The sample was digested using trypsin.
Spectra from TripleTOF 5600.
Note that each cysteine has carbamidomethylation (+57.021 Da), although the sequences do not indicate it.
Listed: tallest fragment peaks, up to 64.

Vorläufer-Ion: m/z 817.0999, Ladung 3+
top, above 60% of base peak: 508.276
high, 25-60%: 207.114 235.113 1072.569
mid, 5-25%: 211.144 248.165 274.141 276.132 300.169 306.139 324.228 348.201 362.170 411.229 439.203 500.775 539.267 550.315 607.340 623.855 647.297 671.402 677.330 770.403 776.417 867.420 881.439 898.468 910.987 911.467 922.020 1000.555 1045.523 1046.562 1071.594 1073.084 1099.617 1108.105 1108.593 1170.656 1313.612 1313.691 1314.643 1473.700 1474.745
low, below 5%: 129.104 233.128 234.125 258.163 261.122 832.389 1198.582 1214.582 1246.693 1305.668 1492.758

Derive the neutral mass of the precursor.
(m/z − 1.00728) × 3 = 2448.278 Da.

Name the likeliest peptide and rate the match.
- SFAPILPHLAEEVFQYVPYTK - confident, 99%

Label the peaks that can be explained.
248.165 y(2)
411.229 y(3)
508.276 y(4)
607.340 y(5)
770.403 y(6)
898.468 y(7)
1045.523 y(8)
1473.700 y(12)
1072.569 y(18)(2+)
1108.105 y(19)(2+)
306.139 b(3)
1305.668 b(12)
776.417 b(14)(2+)
881.439 y(7)-17
207.114 a(2)
211.144 int. PI
233.128 int. PY-28
261.122 int. PY
276.132 int. FQ
324.228 int. PIL
348.201 int. LPH
362.170 int. PYT